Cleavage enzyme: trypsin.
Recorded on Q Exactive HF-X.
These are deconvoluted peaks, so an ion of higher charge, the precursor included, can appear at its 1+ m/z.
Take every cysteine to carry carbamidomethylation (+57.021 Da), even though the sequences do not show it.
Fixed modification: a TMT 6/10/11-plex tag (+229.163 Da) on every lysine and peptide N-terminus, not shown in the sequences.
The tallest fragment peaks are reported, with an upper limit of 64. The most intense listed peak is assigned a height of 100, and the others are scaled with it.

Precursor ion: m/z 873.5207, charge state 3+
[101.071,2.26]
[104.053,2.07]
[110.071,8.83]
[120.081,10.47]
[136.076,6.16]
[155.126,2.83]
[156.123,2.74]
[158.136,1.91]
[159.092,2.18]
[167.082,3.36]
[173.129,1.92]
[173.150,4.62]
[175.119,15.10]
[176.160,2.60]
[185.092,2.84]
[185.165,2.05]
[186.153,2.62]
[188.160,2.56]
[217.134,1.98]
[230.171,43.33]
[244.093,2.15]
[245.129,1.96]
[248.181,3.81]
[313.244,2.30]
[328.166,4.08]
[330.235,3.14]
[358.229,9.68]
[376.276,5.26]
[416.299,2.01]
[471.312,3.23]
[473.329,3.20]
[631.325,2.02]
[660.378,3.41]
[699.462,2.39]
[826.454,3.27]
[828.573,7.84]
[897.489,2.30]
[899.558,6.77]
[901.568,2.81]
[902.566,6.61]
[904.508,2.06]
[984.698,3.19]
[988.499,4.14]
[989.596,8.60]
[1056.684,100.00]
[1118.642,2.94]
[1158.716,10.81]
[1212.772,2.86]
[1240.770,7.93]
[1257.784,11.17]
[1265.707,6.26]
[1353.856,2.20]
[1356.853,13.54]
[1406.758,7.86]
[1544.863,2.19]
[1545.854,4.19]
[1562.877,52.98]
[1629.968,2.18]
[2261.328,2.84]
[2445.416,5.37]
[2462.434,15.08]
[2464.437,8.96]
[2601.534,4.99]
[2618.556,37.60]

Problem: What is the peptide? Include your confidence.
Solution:
#1 QLKLDPSIFESLQKER (very high)

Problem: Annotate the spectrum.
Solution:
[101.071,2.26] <Imm-Q>
[104.053,2.07] <none>
[110.071,8.83] <none>
[120.081,10.47] <Imm-F>
[136.076,6.16] <none>
[155.126,2.83] <none>
[156.123,2.74] <none>
[158.136,1.91] <none>
[159.092,2.18] <none>
[167.082,3.36] <PS-H2O internal>
[173.129,1.92] <none>
[173.150,4.62] <none>
[175.119,15.10] <y1>
[176.160,2.60] <none>
[185.092,2.84] <PS internal>
[185.165,2.05] <none>
[186.153,2.62] <none>
[188.160,2.56] <none>
[217.134,1.98] <none>
[230.171,43.33] <whole tag>
[244.093,2.15] <none>
[245.129,1.96] <none>
[248.181,3.81] <none>
[313.244,2.30] <none>
[328.166,4.08] <none>
[330.235,3.14] <a1>
[358.229,9.68] <b1>
[376.276,5.26] <none>
[416.299,2.01] <none>
[471.312,3.23] <b2>
[473.329,3.20] <none>
[631.325,2.02] <none>
[660.378,3.41] <none>
[699.462,2.39] <LKLD internal>
[826.454,3.27] <none>
[828.573,7.84] <b3>
[897.489,2.30] <none>
[899.558,6.77] <none>
[901.568,2.81] <none>
[902.566,6.61] <y5>
[904.508,2.06] <none>
[984.698,3.19] <none>
[988.499,4.14] <none>
[989.596,8.60] <y6>
[1056.684,100.00] <b5>
[1118.642,2.94] <y7>
[1158.716,10.81] <none>
[1212.772,2.86] <a7>
[1240.770,7.93] <b7>
[1257.784,11.17] <none>
[1265.707,6.26] <y8>
[1353.856,2.20] <b8>
[1356.853,13.54] <none>
[1406.758,7.86] <none>
[1544.863,2.19] <y11-H2O>
[1545.854,4.19] <y11-NH3>
[1562.877,52.98] <y11>
[1629.968,2.18] <b10>
[2261.328,2.84] <y15>
[2445.416,5.37] <none>
[2462.434,15.08] <none>
[2464.437,8.96] <none>
[2601.534,4.99] <none>
[2618.556,37.60] <precursor>

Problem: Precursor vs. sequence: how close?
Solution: With a calculated m/z of 873.5210, the error comes to -0.3 ppm.

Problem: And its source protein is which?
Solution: RuvB-like 1 (RUVBL1, Q9Y265), residues 169 to 184.

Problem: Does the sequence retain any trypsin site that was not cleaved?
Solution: 2: after K3 and K14.

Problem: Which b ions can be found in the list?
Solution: b1, b2, b3, b5, b7, b8 and b10.